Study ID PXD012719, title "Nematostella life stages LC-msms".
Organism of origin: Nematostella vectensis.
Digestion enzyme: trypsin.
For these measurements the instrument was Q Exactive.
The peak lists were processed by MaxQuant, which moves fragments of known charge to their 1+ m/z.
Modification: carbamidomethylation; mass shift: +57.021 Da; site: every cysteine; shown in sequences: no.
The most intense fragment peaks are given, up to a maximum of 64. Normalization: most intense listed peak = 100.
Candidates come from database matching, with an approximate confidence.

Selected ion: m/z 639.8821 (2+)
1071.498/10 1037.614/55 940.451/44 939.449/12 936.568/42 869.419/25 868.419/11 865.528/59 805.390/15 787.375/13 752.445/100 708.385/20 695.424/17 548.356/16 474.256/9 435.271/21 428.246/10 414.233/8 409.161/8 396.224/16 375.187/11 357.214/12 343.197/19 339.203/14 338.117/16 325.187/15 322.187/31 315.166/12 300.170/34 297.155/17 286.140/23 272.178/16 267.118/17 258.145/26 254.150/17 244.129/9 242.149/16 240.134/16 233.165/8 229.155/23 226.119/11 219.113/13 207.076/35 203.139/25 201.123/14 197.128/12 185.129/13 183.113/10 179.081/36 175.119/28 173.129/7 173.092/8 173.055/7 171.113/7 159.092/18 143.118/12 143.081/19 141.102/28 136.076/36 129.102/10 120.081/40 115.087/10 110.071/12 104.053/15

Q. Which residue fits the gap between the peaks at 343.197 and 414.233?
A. Between the peaks lies a gap of 71.036, matching alanine (A), for which the residue mass is 71.037.

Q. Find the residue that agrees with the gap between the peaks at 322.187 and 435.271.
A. The gap is 113.084, which matches leucine or isoleucine (L/I), residue mass 113.084.

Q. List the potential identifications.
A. AAVTALGFILFR (0.99)

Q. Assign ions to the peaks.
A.
- 115.087: a2
- 120.081: imm. F
- 143.081: b2
- 175.119: y1
- 242.149: b3
- 322.187: y2
- 325.187: b4-H2O
- 343.197: b4
- 396.224: b5-H2O
- 414.233: b5
- 435.271: y3
- 548.356: y4
- 695.424: y5
- 752.445: y6
- 865.528: y7
- 936.568: y8
- 1037.614: y9

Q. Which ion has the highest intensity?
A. The peak at m/z 752.445 is y6: the last 6 residues (GFILFR), charge 1+.

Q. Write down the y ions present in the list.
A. y1, y2, y3, y4, y5, y6, y7, y8 and y9.

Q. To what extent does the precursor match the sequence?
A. Using the theoretical m/z of 639.8821, one obtains an error of 0.0 ppm.